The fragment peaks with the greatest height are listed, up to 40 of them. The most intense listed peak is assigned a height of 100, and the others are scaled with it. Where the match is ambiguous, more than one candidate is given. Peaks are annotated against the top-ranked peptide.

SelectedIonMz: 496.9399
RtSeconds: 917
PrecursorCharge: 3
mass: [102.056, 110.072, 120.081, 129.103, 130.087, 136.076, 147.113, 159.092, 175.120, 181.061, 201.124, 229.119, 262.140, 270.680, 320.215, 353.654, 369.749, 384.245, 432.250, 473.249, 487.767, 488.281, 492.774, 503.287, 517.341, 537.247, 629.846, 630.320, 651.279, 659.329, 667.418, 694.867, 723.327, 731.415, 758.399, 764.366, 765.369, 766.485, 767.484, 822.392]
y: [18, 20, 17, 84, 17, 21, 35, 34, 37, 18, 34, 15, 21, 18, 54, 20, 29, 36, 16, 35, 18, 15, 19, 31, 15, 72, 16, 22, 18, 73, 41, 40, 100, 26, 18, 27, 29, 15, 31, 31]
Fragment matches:
175.12 y1 +R
537.25 y4 +NM[Oxidation]T
723.33 y5 +W
822.39 y6 +V
667.42 b6
766.49 b7 +V
473.25 y4-CH4SO
659.33 y5-CH4SO
353.65 y5-NH3++
758.40 y6-CH4SO
159.09 imm. W
Leading candidate: DKKPVVVWNM[Oxidation]TR
Confidence in the match: very likely, 90%
PTMs: oxidation on M10; Chemical formula: C66H109N19O18S; Calculated monoisotopic mass: 1487.7919 Da; Taxon: Nitratidesulfovibrio vulgaris; Precursor neutral mass: 1487.798 Da

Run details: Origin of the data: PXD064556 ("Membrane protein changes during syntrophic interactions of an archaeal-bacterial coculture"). Species in the dataset: Nitratidesulfovibrio vulgaris str. Hildenborough and Methanococcus maripaludis S2. Recorded for this sample: material: whole cells; medium: CCMA medium, anaerobic, 37 °C; time: stationary phase. Enzymatic digestion was performed using trypsin. The instrument in this experiment was Orbitrap Exploris 480; ions were fragmented by HCD.